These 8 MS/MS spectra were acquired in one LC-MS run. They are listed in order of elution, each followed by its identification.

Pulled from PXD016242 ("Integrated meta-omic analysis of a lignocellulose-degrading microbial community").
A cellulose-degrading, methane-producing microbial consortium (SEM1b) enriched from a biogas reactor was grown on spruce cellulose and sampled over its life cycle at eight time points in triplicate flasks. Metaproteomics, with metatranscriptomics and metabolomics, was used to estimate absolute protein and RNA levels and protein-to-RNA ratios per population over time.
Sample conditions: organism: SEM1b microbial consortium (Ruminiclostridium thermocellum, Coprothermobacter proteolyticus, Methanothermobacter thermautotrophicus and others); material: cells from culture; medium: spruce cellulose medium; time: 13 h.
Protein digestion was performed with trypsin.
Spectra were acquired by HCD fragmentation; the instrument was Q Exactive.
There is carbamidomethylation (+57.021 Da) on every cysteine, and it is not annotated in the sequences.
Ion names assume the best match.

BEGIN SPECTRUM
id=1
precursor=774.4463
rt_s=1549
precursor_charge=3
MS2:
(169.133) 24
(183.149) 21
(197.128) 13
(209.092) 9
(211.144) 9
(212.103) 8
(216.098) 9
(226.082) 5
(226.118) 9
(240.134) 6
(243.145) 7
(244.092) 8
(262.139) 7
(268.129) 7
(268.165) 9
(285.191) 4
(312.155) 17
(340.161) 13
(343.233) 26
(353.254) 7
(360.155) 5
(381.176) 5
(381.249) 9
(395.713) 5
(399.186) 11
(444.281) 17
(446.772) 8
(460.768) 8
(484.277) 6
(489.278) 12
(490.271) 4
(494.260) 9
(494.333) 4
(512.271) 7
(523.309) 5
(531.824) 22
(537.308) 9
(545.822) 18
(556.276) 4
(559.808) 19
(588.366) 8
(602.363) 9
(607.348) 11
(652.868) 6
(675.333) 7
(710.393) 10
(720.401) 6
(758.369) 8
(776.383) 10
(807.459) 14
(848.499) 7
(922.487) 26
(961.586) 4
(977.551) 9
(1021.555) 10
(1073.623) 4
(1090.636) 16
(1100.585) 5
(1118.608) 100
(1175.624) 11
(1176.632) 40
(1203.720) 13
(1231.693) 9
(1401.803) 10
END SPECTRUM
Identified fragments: 343.233: y3 +PVK | 444.281: y4 +T | 607.348: y5 +Y | 922.487: y8 +DSI | 1021.555: y9 +V | 1118.608: y10 +P | 559.808: y10²⁺ | 1231.693: y11 +I | 1401.803: y13 +GI | 243.145: b2 +NK | 710.393: b6 | 460.768: b8²⁺ +PI | 977.551: b9 +G | 489.278: b9²⁺ | 1090.636: b10 +I | 545.822: b10²⁺ | 1203.720: b11 +I | 602.363: b11²⁺ | 226.118: b2-NH3 | 395.713: b7-NH3²⁺ | 537.308: b10-NH3²⁺ | 169.133: internal PV-CO | 183.149: internal PI-CO | 197.128: internal PV | 211.144: internal PI | 212.103: internal PN | 268.165: internal PIG | 312.155: internal PVD | 340.161: internal PNQ | 381.249: internal PIGI | 399.186: internal PVDS | 494.333: internal PIGII | 512.271: internal PVDSI | 675.333: internal PVDSIY
Match: NKKPNQPIGIIPVDSIYTPVK
Confidence: near certain, 99%
Mods: none; Explained intensity: 67%; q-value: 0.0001; Source protein: DNA-directed RNA polymerase subunit alpha (rpoA, L7VMW6)

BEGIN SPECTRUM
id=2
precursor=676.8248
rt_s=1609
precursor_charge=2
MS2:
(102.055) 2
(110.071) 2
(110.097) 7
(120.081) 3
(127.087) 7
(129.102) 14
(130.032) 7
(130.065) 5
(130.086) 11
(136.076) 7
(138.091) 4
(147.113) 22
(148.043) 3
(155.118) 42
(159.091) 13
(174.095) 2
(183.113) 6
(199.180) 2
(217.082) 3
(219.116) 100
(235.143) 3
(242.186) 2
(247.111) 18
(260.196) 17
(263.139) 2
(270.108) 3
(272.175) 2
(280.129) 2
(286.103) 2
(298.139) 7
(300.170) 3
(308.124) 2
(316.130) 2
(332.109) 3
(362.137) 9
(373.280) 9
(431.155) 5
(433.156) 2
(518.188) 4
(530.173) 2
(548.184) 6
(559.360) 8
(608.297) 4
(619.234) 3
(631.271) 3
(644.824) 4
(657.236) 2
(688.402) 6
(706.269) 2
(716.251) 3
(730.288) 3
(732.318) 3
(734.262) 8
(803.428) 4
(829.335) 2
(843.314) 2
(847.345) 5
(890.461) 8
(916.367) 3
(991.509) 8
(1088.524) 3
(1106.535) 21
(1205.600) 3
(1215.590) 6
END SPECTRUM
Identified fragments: 147.113: y1 +K | 260.196: y2 +I | 373.280: y3 +I | 559.360: y4 +W | 688.402: y5 +E | 803.428: y6 +D | 890.461: y7 +S | 991.509: y8 +T | 1106.535: y9 +D | 1205.600: y10 +V | 247.111: b2 +M(+15.99)V | 362.137: b3 +D | 129.102: y1-H2O | 130.086: y1-NH3 | 242.186: y2-H2O | 1088.524: y9-H2O | 183.113: b2-CH4SO | 298.139: b3-CH4SO | 730.288: b7-CH4SO | 916.367: b8-CH4SO | 219.116: a2 | 644.824: prec-CH4SO²⁺ | 217.082: internal DT | 272.175: internal WI-CO | 300.170: internal WI | 316.130: internal EW | 332.109: internal SDE | 431.155: internal DEW | 433.156: internal TSDE | 518.188: internal SDEW | 102.055: imm(E) | 159.091: imm(W)
Match: M(+15.99)VDTSDEWIIK
Confidence: near certain, 99%
Mods: oxidation on M1; Explained intensity: 67%; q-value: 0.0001; Source protein: Beta-ketoacyl-[acyl-carrier-protein] synthase III (fabH, A3DDZ1)

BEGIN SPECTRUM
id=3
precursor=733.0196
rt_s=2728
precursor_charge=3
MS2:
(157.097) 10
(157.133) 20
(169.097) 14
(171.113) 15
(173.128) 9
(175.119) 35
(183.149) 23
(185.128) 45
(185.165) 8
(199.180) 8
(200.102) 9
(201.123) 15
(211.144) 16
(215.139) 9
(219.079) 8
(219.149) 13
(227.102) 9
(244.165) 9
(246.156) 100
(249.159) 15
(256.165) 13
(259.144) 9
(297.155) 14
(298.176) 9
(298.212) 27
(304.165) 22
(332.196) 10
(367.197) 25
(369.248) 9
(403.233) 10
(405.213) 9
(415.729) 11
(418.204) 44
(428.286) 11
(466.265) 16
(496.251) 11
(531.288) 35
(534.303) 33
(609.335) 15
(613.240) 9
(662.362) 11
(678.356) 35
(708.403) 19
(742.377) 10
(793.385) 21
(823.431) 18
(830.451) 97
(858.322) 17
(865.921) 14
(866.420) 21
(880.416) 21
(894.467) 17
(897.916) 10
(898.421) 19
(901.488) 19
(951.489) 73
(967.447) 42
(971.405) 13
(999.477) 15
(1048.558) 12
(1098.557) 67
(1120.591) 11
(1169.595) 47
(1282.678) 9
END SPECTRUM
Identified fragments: 175.119: y1 +R | 534.303: y4 +PYV | 662.362: y5 +Q | 830.451: y7 +PA | 415.729: y7²⁺ | 901.488: y8 +A | 1048.558: y9 +F | 405.213: b3 +YIQ | 259.144: b2-H2O | 249.159: a2 | 297.155: internal PAQ
Match: YIQFTDSMYFAPAQPYVR
Confidence: very likely, 90%
Mods: none; Explained intensity: 19%; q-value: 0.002; Source protein: Methyl-coenzyme M reductase I subunit gamma (mcrG, O27233)

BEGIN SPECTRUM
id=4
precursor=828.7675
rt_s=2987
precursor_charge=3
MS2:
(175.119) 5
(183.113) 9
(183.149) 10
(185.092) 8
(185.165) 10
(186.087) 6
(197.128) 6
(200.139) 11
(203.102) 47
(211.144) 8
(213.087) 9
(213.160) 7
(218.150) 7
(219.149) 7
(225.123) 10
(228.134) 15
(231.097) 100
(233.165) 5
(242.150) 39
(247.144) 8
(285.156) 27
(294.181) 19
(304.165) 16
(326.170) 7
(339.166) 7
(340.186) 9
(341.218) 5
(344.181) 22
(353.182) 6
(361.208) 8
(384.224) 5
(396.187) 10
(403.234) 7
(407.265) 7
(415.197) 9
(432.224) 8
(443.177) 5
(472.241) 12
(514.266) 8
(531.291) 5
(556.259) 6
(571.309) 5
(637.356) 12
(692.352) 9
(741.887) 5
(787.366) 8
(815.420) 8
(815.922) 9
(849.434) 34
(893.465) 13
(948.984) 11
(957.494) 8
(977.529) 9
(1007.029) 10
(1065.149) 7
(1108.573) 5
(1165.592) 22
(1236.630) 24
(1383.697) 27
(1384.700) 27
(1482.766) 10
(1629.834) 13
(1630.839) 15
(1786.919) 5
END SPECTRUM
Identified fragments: 294.181: y2 +FK | 407.265: y3 +L | 637.356: y5 +TE | 849.434: y7 +PD | 977.529: y8 +K | 1108.573: y9 +M | 1165.592: y10 +G | 1236.630: y11 +A | 1383.697: y12 +F | 692.352: y12²⁺ | 1482.766: y13 +V | 741.887: y13²⁺ | 1629.834: y14 +F | 815.420: y14²⁺ | 893.465: y16²⁺ +GV | 957.494: y17²⁺ +Q | 1007.029: y18²⁺ +V | 231.097: b2 +TE | 344.181: b3 +L | 472.241: b4 +Q | 571.309: b5 +V | 948.984: y17-NH3²⁺ | 213.087: b2-H2O | 326.170: b3-H2O | 203.102: a2 | 186.087: internal QG | 200.139: internal QV-CO | 219.149: internal VF-CO | 228.134: internal QV | 242.150: internal LQ | 247.144: internal VF | 285.156: internal VQG | 304.165: internal GVF | 341.218: internal LQV | 384.224: internal VQGV | 403.234: internal GVFV | 432.224: internal QGVF | 443.177: internal PDTE | 556.259: internal PDTEL | 815.922: y14²⁺ 13C | 1384.700: y12 13C | 1630.839: y14 13C
Match: TELQVQGVFVFAGMKPDTELFK
Confidence: near certain, 99%
Mods: none; Explained intensity: 80%; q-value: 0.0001; Source protein: Thioredoxin reductase (trxB1, B5Y741)

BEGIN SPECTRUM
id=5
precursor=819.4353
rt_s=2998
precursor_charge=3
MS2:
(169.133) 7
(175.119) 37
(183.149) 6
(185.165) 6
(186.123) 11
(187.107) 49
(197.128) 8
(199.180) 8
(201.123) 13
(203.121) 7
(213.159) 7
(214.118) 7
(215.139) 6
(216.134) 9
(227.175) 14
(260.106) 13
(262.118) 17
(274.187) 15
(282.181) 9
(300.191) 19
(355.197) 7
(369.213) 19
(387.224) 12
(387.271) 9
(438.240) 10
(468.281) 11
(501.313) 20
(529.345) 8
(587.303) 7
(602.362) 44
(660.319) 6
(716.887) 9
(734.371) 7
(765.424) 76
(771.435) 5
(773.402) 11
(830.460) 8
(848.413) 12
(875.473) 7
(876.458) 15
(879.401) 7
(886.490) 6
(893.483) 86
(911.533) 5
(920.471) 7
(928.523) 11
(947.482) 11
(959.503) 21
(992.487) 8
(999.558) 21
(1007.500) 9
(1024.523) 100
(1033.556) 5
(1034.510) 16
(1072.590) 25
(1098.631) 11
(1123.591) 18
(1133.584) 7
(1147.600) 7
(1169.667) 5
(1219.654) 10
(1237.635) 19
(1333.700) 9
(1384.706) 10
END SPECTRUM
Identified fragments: 175.119: y1 +R | 274.187: y2 +V | 387.271: y3 +L | 501.313: y4 +N | 602.362: y5 +T | 765.424: y6 +Y | 893.483: y7 +Q | 1024.523: y8 +M | 1123.591: y9 +V | 1237.635: y10 +N | 1384.706: y11 +F | 187.107: b2 +SV | 300.191: b3 +I | 387.224: b4 +S | 830.460: b8 | 959.503: b9 +E | 1072.590: b10 +L | 1219.654: b11 +F | 1333.700: b12 +N | 716.887: b13²⁺ +V | 875.473: y7-H2O | 876.458: y7-NH3 | 438.240: y7-H2O²⁺ | 1007.500: y8-NH3 | 282.181: b3-H2O | 369.213: b4-H2O | 468.281: b5-H2O | 773.402: b14-H2O²⁺ | 185.165: internal VI-CO | 186.123: internal NV-CO | 201.123: internal IS | 213.159: internal VI | 214.118: internal NV | 216.134: internal SK | 260.106: internal MQ | 262.118: internal FN
Match: SVISVSKEELFNVMQYTNLVR
Confidence: near certain, 99%
Mods: none; Explained intensity: 76%; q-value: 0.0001; Source protein: Type IV pilus assembly PilZ (Cthe_2893, A3DJG2)

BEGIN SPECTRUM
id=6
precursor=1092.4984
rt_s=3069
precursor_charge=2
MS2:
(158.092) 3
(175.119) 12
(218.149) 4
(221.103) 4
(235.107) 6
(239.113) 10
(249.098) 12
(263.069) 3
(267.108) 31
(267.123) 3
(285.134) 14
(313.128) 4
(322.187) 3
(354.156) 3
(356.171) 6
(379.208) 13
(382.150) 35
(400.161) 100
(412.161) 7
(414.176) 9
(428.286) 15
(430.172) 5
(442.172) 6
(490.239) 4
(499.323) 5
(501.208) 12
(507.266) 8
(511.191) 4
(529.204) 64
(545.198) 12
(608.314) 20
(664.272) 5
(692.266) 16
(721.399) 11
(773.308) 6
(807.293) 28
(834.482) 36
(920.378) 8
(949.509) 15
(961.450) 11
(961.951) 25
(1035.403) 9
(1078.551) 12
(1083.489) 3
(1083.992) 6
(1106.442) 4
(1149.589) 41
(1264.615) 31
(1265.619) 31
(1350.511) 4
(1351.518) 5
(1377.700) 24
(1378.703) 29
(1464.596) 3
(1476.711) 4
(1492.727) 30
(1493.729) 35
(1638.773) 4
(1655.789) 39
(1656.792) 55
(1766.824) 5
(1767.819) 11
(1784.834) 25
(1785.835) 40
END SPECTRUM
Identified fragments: 175.119: y1 +R | 322.187: y2 +F | 379.208: y3 +G | 507.266: y4 +Q | 608.314: y5 +T | 721.399: y6 +L | 834.482: y7 +L | 949.509: y8 +D | 1078.551: y9 +E | 1149.589: y10 +A | 1264.615: y11 +D | 1377.700: y12 +L | 1492.727: y13 +D | 1655.789: y14 +Y | 1784.834: y15 +E | 961.450: y16²⁺ +H | 400.161: b3 +DFH | 529.204: b4 +E | 692.266: b5 +Y | 807.293: b6 +D | 920.378: b7 +L | 1035.403: b8 +D | 1106.442: b9 +A | 1350.511: b11 +ED | 158.092: y1-NH3 | 490.239: y4-NH3 | 1638.773: y14-NH3 | 1766.824: y15-H2O | 1767.819: y15-NH3 | 382.150: b3-H2O | 511.191: b4-H2O | 235.107: a2 | 501.208: a4 | 664.272: a5 | 1083.489: prec-H2O²⁺ | 1083.992: prec-NH3²⁺ | 239.113: internal HE-CO | 249.098: internal HE-H2O | 267.108: internal HE | 285.134: internal FH | 412.161: internal HEY-H2O | 414.176: internal FHE | 430.172: internal HEY | 545.198: internal HEYD | 1265.619: y11 13C | 1351.518: b11 13C | 1378.703: y12 13C | 1493.729: y13 13C | 1656.792: y14 13C | 1785.835: y15 13C
Match: DFHEYDLDAEDLLTQGFR
Confidence: near certain, 99%
Mods: none; Explained intensity: 91%; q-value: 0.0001; Source protein: N(4)-bis(aminopropyl)spermidine synthase (bpsA, B5Y8E1)

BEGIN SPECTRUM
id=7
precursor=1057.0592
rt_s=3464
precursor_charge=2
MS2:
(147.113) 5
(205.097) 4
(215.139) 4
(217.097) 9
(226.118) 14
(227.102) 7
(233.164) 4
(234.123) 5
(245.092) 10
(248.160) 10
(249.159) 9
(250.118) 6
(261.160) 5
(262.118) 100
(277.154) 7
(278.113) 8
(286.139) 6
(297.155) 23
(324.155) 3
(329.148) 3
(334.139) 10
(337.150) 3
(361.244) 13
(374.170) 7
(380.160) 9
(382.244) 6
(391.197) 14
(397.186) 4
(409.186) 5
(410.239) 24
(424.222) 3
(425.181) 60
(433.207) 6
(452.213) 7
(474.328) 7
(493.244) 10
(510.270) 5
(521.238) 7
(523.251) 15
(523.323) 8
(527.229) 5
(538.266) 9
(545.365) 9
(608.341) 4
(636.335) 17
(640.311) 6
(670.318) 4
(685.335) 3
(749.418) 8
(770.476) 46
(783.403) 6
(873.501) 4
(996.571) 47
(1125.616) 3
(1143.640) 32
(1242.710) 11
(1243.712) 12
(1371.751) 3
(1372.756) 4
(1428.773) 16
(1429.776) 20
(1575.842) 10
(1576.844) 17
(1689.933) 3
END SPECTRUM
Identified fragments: 147.113: y1 +K | 248.160: y2 +T | 361.244: y3 +L | 474.328: y4 +I | 545.365: y5 +A | 770.476: y7 +PQ | 996.571: y9 +PE | 1143.640: y10 +F | 1242.710: y11 +V | 1371.751: y12 +E | 1428.773: y13 +G | 1575.842: y14 +F | 262.118: b2 +FN | 425.181: b3 +Y | 538.266: b4 +L | 685.335: b5 +F | 245.092: b2-NH3 | 521.238: b4-NH3 | 234.123: a2 | 397.186: a3 | 510.270: a4 | 205.097: internal FG | 215.139: internal LT | 226.118: internal PQ | 227.102: internal PE | 233.164: internal LF-CO | 249.159: internal YL-CO | 250.118: internal NY-CO | 261.160: internal LF | 277.154: internal YL | 278.113: internal NY | 286.139: internal GEV | 297.155: internal PQA | 324.155: internal PEP | 334.139: internal FGE | 374.170: internal FPE | 391.197: internal NYL | 410.239: internal PQAI | 424.222: internal YLF | 433.207: internal FGEV | 452.213: internal PEPQ | 523.251: internal PEPQA | 523.323: internal PQAIL | 636.335: internal PEPQAI | 1243.712: y11 13C | 1372.756: y12 13C | 1429.776: y13 13C | 1576.844: y14 13C
Match: FNYLFGEVFPEPQAILTK
Confidence: near certain, 99%
Mods: none; Explained intensity: 88%; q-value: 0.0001; Source protein: Tryptophan--tRNA ligase (trpS, A3DD92)

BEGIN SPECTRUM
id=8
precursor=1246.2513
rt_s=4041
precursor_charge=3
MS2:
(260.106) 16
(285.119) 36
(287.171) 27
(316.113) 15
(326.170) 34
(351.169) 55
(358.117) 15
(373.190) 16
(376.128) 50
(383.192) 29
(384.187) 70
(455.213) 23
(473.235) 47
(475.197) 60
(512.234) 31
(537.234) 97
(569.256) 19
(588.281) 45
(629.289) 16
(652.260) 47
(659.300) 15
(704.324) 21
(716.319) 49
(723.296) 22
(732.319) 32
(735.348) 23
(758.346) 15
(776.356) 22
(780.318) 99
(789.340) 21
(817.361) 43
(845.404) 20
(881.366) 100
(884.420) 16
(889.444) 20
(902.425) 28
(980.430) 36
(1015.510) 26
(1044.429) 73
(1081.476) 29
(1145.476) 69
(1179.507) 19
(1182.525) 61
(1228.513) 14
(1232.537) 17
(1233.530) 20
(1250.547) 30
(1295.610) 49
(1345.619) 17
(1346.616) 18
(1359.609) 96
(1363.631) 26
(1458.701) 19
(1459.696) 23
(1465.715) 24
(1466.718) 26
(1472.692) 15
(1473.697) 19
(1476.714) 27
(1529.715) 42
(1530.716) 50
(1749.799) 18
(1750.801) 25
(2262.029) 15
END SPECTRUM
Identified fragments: 351.169: y3 +M(+15.99)GK | 537.234: y5 +GE | 652.260: y6 +D | 723.296: y7 +A | 780.318: y8 +G | 881.366: y9 +T | 1044.429: y10 +Y | 1145.476: y11 +T | 1359.609: y13 +IT | 1472.692: y14 +I | 1529.715: y15 +G | 1749.799: y17 +GY | 376.128: b3 +NTC | 475.197: b4 +V | 588.281: b5 +L | 735.348: b6 +F | 1179.507: b12 | 1250.547: b13 +A | 1363.631: b14 +L | 1476.714: b15 +L | 287.171: y3-CH4SO | 473.235: y5-CH4SO | 659.300: y7-CH4SO | 716.319: y8-CH4SO | 980.430: y10-CH4SO | 1081.476: y11-CH4SO | 1182.525: y12-CH4SO | 1228.513: y12-H2O | 1295.610: y13-CH4SO | 1465.715: y15-CH4SO | 358.117: b3-H2O | 1232.537: b13-H2O | 1233.530: b13-NH3 | 1345.619: b14-H2O | 1458.701: b15-H2O | 1459.696: b15-NH3 | 260.106: internal CV | 316.113: internal EEG | 326.170: internal PVE | 373.190: internal CVL | 383.192: internal GPVE | 455.213: internal PVEE | 512.234: internal PVEEG | 1346.616: b14-H2O 13C | 1466.718: y15-CH4SO 13C | 1473.697: y14 13C | 1530.716: y15 13C | 1750.801: y17 13C
Match: NTCVLFGDGSGAALLGPVEEGYGIITTYTGADGEM(+15.99)GK
Confidence: near certain, 99%
Mods: oxidation on M35; Explained intensity: 81%; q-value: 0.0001; Source protein: Beta-ketoacyl-[acyl-carrier-protein] synthase III (fabH, A3DDZ1)